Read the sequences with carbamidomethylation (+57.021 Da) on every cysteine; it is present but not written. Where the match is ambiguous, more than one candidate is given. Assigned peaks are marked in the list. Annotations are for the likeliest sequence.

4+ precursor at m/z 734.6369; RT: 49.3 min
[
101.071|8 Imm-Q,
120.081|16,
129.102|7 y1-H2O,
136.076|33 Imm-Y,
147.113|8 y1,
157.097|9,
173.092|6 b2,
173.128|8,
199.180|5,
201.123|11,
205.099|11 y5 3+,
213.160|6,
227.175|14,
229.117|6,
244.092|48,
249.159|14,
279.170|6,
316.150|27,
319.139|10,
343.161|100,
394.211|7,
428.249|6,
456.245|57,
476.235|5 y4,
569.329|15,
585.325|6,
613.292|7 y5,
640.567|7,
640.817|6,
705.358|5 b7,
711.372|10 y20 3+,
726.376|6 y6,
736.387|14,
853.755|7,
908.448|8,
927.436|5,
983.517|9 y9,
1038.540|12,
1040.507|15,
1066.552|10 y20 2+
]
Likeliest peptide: TAANAIYVPPAQQGTIDLQSGILHAEEK - probable
Modifications: none
Chemical formula: C129H207N35O43
Explained intensity: 22%
Residues whose order the peaks leave open: T1-A2, A3-Y7, P9-Q19, S20-I22, A25-E27

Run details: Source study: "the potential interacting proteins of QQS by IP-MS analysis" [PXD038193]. Species sampled: Arabidopsis thaliana. The sample was digested using trypsin. Mass spectrometer LTQ, fragmentation HCD.